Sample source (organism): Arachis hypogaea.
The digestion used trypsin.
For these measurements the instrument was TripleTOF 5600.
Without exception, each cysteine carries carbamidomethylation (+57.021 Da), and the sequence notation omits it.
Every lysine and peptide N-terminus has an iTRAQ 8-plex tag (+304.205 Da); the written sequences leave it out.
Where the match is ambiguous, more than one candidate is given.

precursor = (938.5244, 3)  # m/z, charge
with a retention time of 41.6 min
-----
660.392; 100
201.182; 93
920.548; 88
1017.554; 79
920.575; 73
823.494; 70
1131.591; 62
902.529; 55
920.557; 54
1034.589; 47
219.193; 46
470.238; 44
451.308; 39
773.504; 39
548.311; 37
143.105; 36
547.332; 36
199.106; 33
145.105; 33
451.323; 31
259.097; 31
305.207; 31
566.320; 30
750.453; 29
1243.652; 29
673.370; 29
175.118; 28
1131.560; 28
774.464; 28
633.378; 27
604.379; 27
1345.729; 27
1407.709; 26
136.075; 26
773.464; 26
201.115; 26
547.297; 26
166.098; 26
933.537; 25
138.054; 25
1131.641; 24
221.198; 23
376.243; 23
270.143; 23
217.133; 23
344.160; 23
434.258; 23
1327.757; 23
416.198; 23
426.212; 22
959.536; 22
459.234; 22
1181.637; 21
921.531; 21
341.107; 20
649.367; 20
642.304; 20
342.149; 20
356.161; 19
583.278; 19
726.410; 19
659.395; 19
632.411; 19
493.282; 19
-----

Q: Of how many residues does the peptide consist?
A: It contains 20 residues.

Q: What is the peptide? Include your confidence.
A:
1. AGNLIEDNITVSTFNPPFQK (confident, 99%)

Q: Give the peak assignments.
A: 376.243: b1; 451.323: y1; 470.238: PPFQ internal; 660.392: b4; 823.494: y4; 902.529: b6; 920.548: y5; 1017.554: b7; 1034.589: y6; 1131.591: b8; 1345.729: b10

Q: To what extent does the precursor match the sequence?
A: Against the calculated m/z of 938.5146, the error is +10.4 ppm.

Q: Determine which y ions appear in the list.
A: y1, y4, y5 and y6.

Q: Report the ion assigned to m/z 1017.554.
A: The ion observed at m/z 1017.554 is b7. It represents the first 7 residues (AGNLIED), charge 1+.